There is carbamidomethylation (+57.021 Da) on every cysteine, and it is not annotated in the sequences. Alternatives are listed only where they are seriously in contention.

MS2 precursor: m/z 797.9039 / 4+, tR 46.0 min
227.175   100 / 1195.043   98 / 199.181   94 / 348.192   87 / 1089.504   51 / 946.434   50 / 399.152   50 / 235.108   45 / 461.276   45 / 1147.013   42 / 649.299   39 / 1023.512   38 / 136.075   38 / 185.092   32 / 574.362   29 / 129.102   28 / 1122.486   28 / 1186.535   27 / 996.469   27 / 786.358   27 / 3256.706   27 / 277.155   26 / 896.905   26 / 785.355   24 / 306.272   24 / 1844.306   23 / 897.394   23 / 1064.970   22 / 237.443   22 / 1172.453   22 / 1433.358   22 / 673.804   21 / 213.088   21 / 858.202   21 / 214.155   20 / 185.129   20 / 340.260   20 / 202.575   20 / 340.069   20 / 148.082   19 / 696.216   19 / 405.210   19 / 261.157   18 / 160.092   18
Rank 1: LLIYAILPDGEVVGDSARYEVEHCLDNK [90%]
Mass error: +0.2 ppm
Explained intensity: 63%
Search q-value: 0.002
Observed mass: 3187.586 Da
Order taken from the database: Y4-A5, P8-V12, G14-E22, C24-D26, N27-K28
Assignments: 129.102 (y(1)-18), 136.075 (Y immonium), 185.092 (int. PD-28), 185.129 (int. AI), 199.181 (a(2)), 213.088 (int. PD), 227.175 (b(2)), 235.108 (int. YA), 261.157 (y(2)), 277.155 (int. IY), 340.260 (b(3)), 348.192 (int. IYA), 399.152 (int. PDGE), 461.276 (int. LIYA), 574.362 (b(5)), 649.299 (y(5)), 786.358 (y(6)), 896.905 (y(15)^2), 897.394 (y(7)-18), 946.434 (y(16)^2), 1186.535 (y(21)-17^2), 1195.043 (y(21)^2)

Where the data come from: Proteolysis was carried out with trypsin. Recorded on Q Exactive.